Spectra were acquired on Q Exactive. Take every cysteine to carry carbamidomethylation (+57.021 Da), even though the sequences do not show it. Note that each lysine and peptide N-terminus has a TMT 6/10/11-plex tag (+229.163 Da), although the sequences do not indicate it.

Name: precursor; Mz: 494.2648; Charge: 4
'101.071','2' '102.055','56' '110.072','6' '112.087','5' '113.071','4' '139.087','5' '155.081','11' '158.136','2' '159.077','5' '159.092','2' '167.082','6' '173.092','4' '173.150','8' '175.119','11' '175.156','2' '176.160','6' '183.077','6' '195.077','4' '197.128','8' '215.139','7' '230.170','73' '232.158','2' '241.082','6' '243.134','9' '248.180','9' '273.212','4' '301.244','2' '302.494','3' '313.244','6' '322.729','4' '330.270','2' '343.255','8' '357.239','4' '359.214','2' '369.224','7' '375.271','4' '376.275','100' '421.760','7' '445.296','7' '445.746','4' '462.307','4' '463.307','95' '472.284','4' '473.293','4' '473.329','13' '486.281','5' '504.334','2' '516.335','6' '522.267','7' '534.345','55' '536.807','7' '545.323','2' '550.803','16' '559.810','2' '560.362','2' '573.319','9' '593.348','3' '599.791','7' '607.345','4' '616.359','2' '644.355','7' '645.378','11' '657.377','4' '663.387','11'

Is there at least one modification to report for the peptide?
Reportable modification: yes; phosphorylation on S3.

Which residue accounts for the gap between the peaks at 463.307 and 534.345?
Gap: 71.038 | Match: alanine (A) | Residue mass: 71.037

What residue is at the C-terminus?
Lysine, K.

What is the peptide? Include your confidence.
1. GKS(+79.97)EEELEASK | secure

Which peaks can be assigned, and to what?
102.06 immonium E
159.08 int(AS)
215.14 int(EL-28)
230.17 intact tag
232.16 y2(2+)
243.13 int(EL)
322.73 b2(2+)
357.24 b3-98(2+)
376.28 y1
421.76 b4-98(2+)
445.30 y2-18
463.31 y2
486.28 b5-98(2+)
516.34 y3-18
534.35 y3
550.80 b6-98(2+)
599.79 b6(2+)
607.35 b7-98(2+)
645.38 y4-18
663.39 y4

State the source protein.
[F-actin]-monooxygenase MICAL3 (MICAL3, Q7RTP6), residues 975 to 985.

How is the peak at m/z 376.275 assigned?
m/z 376.275 is labelled y1, which refers to the last residue (K), charge 1+.

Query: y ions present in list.
y1, y2, y3 and y4.

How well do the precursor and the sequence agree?
Expected m/z 494.2654; deviation -1.3 ppm.